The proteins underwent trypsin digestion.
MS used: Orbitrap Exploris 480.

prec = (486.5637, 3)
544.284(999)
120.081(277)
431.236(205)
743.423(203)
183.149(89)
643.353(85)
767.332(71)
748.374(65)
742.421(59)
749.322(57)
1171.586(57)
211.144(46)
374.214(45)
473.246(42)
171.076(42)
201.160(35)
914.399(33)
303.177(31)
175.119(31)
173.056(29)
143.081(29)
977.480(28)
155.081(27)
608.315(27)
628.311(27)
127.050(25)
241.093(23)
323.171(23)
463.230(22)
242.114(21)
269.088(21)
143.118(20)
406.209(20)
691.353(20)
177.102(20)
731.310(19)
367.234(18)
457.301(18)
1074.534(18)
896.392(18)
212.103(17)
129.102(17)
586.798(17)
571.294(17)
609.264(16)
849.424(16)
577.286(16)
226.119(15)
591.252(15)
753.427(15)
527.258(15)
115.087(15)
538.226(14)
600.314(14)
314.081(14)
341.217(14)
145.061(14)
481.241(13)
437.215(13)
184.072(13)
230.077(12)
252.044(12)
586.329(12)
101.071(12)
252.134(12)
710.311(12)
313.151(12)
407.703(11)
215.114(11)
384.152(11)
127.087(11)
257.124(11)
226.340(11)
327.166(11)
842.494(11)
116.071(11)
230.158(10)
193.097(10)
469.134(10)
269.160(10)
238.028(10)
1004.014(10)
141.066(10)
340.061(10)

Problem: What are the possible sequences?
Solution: GDGGPPGATGFP(ox)GAAGR 90%

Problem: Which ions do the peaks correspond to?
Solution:
mz,ion
544.284,y6
120.081,immonium F
431.236,y5
767.332,b10
748.374,y8
749.322,b10-H2O
1171.586,y13
374.214,y4
171.076,internal P(ox)G
914.399,b11
303.177,y3
175.119,y1
173.056,b2
143.081,internal AA
977.480,y11
155.081,internal GP
323.171,internal PPGA
242.114,internal P(ox)GA
269.088,b4-H2O
691.353,y7
1074.534,y12
896.392,b11-H2O
212.103,internal GGP
609.264,b8
849.424,y9
577.286,y13-H2O^2
226.119,internal PGA
591.252,b8-H2O
527.258,y6-NH3
115.087,internal AA-CO
538.226,b7
145.061,a2
481.241,internal PPGATG
230.077,b3
252.134,internal GPP
710.311,b9
313.151,internal P(ox)GAA
215.114,y2-NH3
384.152,b5
127.087,internal GP-CO
257.124,internal GAAG
327.166,internal PGAT

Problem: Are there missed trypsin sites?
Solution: None were missed.

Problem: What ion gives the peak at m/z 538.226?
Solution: The ion b7 gives the peak at m/z 538.226; it corresponds to the first 7 residues (GDGGPPG), charge 1+.